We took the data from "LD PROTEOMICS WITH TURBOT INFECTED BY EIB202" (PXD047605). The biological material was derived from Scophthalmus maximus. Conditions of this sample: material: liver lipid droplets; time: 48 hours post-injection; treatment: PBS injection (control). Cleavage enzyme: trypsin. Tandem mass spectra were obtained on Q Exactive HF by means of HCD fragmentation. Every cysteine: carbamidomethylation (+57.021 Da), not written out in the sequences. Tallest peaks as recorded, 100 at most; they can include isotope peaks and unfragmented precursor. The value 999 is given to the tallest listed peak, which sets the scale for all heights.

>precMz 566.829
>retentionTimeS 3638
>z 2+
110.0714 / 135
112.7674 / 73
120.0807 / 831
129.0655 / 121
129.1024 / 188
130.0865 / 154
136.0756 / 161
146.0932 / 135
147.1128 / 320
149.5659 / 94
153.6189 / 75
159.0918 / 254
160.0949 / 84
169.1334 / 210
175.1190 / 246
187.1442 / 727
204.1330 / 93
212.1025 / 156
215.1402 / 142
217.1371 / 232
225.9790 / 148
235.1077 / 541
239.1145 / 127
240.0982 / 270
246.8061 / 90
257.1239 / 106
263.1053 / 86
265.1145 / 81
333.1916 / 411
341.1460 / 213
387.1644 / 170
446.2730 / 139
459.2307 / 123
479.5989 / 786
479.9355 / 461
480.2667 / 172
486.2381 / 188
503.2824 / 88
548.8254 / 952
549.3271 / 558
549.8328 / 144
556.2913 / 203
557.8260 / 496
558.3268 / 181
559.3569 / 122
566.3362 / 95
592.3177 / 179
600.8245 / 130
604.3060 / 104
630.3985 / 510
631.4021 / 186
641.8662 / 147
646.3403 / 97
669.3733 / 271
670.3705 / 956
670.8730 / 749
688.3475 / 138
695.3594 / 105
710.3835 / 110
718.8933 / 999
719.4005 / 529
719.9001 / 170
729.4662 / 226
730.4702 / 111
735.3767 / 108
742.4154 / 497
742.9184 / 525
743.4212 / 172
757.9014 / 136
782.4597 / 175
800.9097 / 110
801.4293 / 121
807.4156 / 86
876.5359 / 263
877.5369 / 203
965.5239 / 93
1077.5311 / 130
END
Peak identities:
m/z 120.08: imm F
m/z 129.10: y(1)-18
m/z 130.09: y(1)-17
m/z 147.11: y(1)
m/z 159.09: imm W
m/z 239.11: b(2)-18
m/z 240.10: b(2)-17
m/z 257.12: b(2)
m/z 333.19: y(2)
m/z 387.16: b(3)-17
m/z 446.27: y(3)
m/z 486.24: b(4)-17
m/z 556.29: b(5)-18
m/z 557.83: precursor-18^2
m/z 558.33: precursor-18^2 iso1
m/z 559.36: y(4)
m/z 630.40: y(5)
m/z 631.40: y(5) iso1
m/z 669.37: b(6)-18
m/z 729.47: y(6)
m/z 730.47: y(6) iso1
m/z 782.46: b(7)-18
m/z 876.54: y(7)
m/z 877.54: y(7) iso1
Ranked matches: {"QQFVALLWK": 0.80, "QQFVALIWK": 0.15}
Neutral mass: 1131.643 Da